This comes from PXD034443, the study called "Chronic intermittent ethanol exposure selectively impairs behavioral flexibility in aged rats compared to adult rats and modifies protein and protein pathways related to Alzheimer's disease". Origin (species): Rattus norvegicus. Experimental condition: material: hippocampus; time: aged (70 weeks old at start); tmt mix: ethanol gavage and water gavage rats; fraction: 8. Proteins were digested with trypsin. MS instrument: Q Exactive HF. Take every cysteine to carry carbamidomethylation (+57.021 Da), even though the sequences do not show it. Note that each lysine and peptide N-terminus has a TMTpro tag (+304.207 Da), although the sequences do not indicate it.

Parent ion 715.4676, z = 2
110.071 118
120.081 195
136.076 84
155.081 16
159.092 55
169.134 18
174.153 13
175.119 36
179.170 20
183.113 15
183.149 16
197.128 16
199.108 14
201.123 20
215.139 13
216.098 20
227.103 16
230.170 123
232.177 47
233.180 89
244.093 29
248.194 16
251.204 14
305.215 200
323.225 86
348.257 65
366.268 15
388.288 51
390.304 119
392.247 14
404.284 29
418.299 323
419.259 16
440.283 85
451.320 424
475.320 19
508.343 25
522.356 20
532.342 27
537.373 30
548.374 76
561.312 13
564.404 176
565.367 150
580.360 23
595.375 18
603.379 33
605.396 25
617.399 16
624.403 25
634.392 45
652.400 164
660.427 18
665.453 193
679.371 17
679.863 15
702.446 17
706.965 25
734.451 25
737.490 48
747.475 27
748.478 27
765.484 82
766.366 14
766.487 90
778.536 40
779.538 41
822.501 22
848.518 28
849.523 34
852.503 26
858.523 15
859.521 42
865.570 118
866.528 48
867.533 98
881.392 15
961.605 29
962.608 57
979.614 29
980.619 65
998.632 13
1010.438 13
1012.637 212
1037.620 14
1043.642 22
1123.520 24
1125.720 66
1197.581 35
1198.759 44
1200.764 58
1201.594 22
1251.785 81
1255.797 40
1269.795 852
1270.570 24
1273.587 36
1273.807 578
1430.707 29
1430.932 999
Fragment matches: y(1)+ = 451.320, y(2)+ = 564.404, y(3)+ = 665.453, y(4)+ = 778.536, y(5)+ = 865.570, y(6)+ = 1012.637, b(1)+ = 418.299, b(2)+ = 565.367, b(3)+ = 652.400, b(4)+ = 765.484, b(5)+ = 866.528, b(6)+ = 979.614, b(3)-H2O+ = 634.392, b(4)-H2O+ = 747.475, b(5)-H2O+ = 848.518, b(6)-H2O+ = 961.605, a(1)+ = 390.304, a(2)+ = 537.373, a(3)+ = 624.403, a(4)+ = 737.490, imm. F = 120.081, intact tag = 305.215
Rank 1: LFSLTLK
Match confidence: 0.99
Runners-up: none close
Precursor mass error: +0.4 ppm
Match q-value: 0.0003
Measured neutral mass: 1428.921 Da
Residues the ladder does not order: none